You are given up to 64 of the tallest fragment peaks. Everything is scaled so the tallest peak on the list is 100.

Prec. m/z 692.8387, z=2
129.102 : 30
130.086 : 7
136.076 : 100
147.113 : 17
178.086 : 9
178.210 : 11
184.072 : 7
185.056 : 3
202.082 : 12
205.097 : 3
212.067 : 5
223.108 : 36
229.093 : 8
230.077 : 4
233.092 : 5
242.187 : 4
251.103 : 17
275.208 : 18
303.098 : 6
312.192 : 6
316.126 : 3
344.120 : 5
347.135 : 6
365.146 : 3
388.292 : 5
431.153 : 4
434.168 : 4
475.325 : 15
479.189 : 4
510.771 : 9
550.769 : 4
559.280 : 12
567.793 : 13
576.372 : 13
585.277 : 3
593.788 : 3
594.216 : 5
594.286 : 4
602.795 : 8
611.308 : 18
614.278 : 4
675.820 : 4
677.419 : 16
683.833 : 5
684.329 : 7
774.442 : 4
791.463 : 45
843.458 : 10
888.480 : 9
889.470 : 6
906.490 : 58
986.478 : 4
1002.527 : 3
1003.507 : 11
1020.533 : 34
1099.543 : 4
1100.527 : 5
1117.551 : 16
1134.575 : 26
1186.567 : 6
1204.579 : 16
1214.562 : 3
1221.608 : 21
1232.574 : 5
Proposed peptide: YSNNN[+0.9840]NTTSLKK
Est. probability: 98%
Close rivals: none
Formula: C57H93N17O23
Error: -0.1 ppm
Share of listed intensity explained: 86%
Cleavages seen: 11 of 11
Observed mass: 1383.663 Da
Matched peaks:
129.102  y1-H2O
130.086  y1-NH3
136.076  Y immonium
147.113  y1
184.072  internal SN-H2O
202.082  internal SN
223.108  a2
229.093  internal NN
230.077  internal NN[+0.9840]
233.092  b2-H2O
242.187  internal LK
251.103  b2
275.208  y2
316.126  internal SNN
344.120  internal NNN[+0.9840]
347.135  b3-H2O
365.146  b3
388.292  y3
431.153  internal SNNN[+0.9840]
475.325  y4
479.189  b4
510.771  y9 2+
559.280  y10-NH3 2+
567.793  y10 2+
576.372  y5
594.216  b5
602.795  y11-NH3 2+
611.308  y11 2+
677.419  y6
683.833  parent-H2O 2+
684.329  parent-NH3 2+
774.442  y7-NH3
791.463  y7
888.480  y8-H2O
889.470  y8-NH3
906.490  y8
1002.527  y9-H2O
1003.507  y9-NH3
1020.533  y9
1117.551  y10-NH3
1134.575  y10
1204.579  y11-NH3
1221.608  y11

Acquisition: The material is from Borreliella burgdorferi. Sample conditions: run type: fraction series; strain: B31-5A4; extract: total proteome, high pH reversed-phase fractionation; fraction: fraction 9.